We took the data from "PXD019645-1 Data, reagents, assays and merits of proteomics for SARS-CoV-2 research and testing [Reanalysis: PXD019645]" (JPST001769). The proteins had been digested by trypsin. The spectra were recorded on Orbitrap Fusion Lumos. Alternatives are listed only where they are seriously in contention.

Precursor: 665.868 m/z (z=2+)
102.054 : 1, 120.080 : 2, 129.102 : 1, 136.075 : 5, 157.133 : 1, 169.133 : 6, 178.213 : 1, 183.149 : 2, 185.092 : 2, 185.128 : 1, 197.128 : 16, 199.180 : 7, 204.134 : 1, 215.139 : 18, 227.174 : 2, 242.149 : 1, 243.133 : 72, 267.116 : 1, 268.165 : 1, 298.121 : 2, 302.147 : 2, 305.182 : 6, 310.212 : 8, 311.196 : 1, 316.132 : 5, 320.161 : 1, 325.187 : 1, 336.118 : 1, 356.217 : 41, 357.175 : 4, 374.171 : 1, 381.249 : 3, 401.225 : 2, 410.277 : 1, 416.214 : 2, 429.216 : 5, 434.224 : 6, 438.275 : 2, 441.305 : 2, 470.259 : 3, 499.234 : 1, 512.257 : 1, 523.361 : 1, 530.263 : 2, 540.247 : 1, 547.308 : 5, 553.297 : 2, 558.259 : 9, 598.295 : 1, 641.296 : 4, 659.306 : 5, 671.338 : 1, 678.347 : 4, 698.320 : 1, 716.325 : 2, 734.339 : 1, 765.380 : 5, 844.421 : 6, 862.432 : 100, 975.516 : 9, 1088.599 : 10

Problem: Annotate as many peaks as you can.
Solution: y2 at 204.134, y3 at 305.182, y4 at 434.224, y5 at 547.308, y6 at 678.347, y7 at 765.380, y8 at 862.432, y9 at 975.516, y10 at 1088.599, b2 at 243.133, b3 at 356.217, y1-18 at 129.102, y4-18 at 416.214, y8-18 at 844.421, a2 at 215.139, int PS at 185.092, int LI-28 at 199.180, int LI at 227.174, int PSM-18 at 298.121, int PSM at 316.132, int MLE at 374.171, int IPSM at 429.216, int PSMLE at 558.259, int PSMLET at 659.306, imm(E) at 102.054

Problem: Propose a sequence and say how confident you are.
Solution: IELIPSMLETGK
Chance of being right: 99%

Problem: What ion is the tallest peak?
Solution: Peak at m/z 862.432, assigned y8: the last 8 residues (PSMLETGK), charge 1+.

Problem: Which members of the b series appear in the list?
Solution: b2 and b3.

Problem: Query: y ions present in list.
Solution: y2, y3, y4, y5, y6, y7, y8, y9 and y10.